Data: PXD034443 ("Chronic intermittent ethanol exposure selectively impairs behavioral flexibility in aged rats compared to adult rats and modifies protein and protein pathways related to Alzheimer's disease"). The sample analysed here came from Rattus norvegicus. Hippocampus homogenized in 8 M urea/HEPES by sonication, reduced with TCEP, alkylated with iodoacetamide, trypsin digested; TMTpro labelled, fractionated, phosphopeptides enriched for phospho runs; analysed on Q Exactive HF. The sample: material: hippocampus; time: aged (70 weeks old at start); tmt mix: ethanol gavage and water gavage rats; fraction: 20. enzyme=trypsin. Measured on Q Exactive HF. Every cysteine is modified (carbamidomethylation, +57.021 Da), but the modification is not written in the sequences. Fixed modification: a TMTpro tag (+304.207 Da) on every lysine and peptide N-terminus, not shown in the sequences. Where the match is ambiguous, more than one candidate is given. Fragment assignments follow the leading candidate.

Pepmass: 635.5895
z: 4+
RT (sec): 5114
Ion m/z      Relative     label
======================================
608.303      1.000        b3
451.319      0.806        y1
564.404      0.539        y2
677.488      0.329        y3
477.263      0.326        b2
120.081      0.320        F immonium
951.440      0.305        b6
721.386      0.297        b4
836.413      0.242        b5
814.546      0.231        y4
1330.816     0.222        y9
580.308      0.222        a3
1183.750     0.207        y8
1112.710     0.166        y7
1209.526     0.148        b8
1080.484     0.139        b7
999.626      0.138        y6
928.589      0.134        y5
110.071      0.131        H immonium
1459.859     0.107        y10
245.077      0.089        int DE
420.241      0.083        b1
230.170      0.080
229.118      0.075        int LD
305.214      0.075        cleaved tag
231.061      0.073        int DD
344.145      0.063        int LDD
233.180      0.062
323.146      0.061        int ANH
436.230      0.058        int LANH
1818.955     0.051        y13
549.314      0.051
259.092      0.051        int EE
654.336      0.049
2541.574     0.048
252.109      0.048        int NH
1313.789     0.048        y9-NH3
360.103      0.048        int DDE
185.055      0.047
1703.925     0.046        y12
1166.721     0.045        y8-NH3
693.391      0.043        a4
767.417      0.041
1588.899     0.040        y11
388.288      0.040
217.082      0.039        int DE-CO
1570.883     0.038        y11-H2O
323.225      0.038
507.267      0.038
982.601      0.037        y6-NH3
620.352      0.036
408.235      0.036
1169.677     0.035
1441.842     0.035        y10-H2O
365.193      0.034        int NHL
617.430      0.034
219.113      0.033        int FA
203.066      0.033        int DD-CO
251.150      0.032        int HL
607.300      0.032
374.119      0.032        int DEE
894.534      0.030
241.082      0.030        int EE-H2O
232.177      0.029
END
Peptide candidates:
1) DGMLDDEEFALANHLIK (99%)
Molecular formula: C100[13C]14H181N23[15N]4O35S
Calculated mass: 2538.3285 Da
Precursor mass error: +0.1 ppm
Bonds covered: 16 of 16
Protein match: EH domain-containing protein 3 (Ehd3, Q8R491)